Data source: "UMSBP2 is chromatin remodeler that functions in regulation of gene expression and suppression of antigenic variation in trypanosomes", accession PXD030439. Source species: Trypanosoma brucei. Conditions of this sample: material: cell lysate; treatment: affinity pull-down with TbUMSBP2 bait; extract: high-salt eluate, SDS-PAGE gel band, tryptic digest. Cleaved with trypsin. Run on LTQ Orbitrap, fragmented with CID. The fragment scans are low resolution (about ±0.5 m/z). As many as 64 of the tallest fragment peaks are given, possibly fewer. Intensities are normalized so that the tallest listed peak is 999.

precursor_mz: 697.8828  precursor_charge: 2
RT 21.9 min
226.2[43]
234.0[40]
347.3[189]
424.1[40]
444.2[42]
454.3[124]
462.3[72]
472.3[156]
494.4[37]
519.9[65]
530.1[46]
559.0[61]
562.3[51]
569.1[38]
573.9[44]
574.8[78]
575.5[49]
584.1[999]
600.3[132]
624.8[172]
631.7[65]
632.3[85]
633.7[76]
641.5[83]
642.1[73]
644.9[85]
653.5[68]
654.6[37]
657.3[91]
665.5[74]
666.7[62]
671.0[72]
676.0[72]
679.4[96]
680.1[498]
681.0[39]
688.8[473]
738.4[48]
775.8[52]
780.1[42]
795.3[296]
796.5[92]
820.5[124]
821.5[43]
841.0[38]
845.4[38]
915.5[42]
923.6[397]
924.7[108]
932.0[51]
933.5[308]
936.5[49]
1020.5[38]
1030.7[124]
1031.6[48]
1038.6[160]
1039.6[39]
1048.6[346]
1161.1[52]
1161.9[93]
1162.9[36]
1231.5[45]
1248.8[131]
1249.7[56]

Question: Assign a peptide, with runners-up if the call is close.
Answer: IDKDKGYIDLSK
Confidence in the match: confident
Could also be: none

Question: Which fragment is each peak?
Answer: 347.3 y3 | 454.3 b4-H2O | 462.3 y4 | 472.3 b4 | 519.9 y9++ | 584.1 y10++ | 600.3 b5 | 624.8 b11++ | 641.5 y11++ | 657.3 b6 | 688.8 precursor-H2O++ | 738.4 y6 | 795.3 y7 | 796.5 y7 M+1 | 820.5 b7 | 821.5 b7 M+1 | 915.5 b8-H2O | 923.6 y8 | 924.7 y8 M+1 | 933.5 b8 | 1030.7 b9-H2O | 1038.6 y9 | 1039.6 y9 M+1 | 1048.6 b9 | 1248.8 b11 | 1249.7 b11 M+1

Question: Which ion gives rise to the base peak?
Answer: The ion observed at m/z 584.1 is y10++. It represents the last 10 residues (KDKGYIDLSK), charge 2+.

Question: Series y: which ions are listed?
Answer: y3, y4, y6, y7, y8, y9, y10 and y11.